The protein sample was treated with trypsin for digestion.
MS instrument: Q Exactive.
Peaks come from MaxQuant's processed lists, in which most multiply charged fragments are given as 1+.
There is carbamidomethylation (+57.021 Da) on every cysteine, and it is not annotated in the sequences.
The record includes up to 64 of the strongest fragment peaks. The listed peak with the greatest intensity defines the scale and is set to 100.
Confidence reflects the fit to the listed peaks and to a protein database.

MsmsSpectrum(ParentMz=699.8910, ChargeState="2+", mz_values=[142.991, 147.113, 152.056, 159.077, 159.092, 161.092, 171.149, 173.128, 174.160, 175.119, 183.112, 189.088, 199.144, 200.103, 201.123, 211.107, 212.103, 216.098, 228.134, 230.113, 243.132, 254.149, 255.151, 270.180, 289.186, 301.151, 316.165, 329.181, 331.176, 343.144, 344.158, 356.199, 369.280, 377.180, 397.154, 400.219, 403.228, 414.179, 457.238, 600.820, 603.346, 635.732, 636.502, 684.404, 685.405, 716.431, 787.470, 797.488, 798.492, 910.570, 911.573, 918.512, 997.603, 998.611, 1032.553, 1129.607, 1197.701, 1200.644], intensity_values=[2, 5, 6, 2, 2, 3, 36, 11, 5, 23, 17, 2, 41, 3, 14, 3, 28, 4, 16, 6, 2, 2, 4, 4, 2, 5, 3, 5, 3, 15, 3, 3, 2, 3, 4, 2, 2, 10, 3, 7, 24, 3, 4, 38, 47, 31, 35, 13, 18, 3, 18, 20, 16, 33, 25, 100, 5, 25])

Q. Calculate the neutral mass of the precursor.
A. In daltons, 1397.767, from (m/z − 1.00728) × 2.

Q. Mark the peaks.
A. y1 at 175.12, y3 at 403.23, y5 at 603.35, y6 at 716.43, y7 at 787.47, y8 at 918.51, y9 at 1032.55, y10 at 1129.61, y11 at 1200.64, y11(2+) at 600.82, b2 at 199.14, b3 at 270.18, a2 at 171.15, int(IS-28) at 173.13, int(IS-18) at 183.11, int(IS) at 201.12, int(PN) at 212.10, int(PNM) at 343.14, int(APNM) at 414.18

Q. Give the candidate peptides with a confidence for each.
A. VVAPNMAISILDR
How sure: 99%
Other contenders: none in contention